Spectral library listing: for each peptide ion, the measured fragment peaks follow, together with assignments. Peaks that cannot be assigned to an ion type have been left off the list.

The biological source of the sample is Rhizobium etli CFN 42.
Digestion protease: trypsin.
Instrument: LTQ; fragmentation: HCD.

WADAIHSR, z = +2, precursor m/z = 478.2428
110.072	4	immonium H
159.077	2	AD-CO internal
159.093	74	immonium W
175.120	12	y1
187.072	2	AD internal
230.130	31	a2
256.652	2	y4^2
258.110	2	ADA internal
258.125	14	b2
262.152	18	y2
292.170	3	y5^2
349.684	8	y6^2
373.152	9	b3
382.185	4	y3-NH3
385.203	6	y7^2
399.212	30	y3
416.194	2	a4
444.190	5	b4
469.730	95	precursor-NH3^2
512.296	20	y4
583.334	45	y5
680.353	3	y6-H2O
681.335	7	y6-NH3
698.361	100	y6
751.386	3	y7-H2O
752.372	3	y7-NH3
769.398	81	y7
Confidence: 99%

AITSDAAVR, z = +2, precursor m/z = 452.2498
157.134	69	a2
158.093	6	y1-NH3
175.120	30	y1
185.129	16	b2
345.145	3	SDAA internal
345.226	3	y3
416.264	23	y4
443.243	4	precursor-H2O^2
531.291	16	y5
618.323	25	y6
701.356	3	y7-H2O
719.372	100	y7
Confidence: 95%

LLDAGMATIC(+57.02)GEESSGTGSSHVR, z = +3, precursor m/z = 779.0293
110.072	14	immonium H
175.120	49	y1
187.072	12	DA internal
187.145	34	TI-CO internal
199.181	100	a2
215.140	12	TI internal
227.176	28	b2
244.094	18	DAG internal
274.189	13	y2
342.203	43	b3
347.104	12	C(+57.02)GE internal
498.280	11	y4
642.336	20	y6
725.306	23	y14^2
755.383	12	b8-H2O
800.405	36	y8
867.891	21	y17^2
887.433	29	y9
961.931	21	y19^2
974.467	45	y10
997.436	7	y20^2
1054.960	18	y21^2
1232.555	14	b12
1289.582	50	y13
1449.608	65	y14
1562.689	15	y15
Confidence: 99%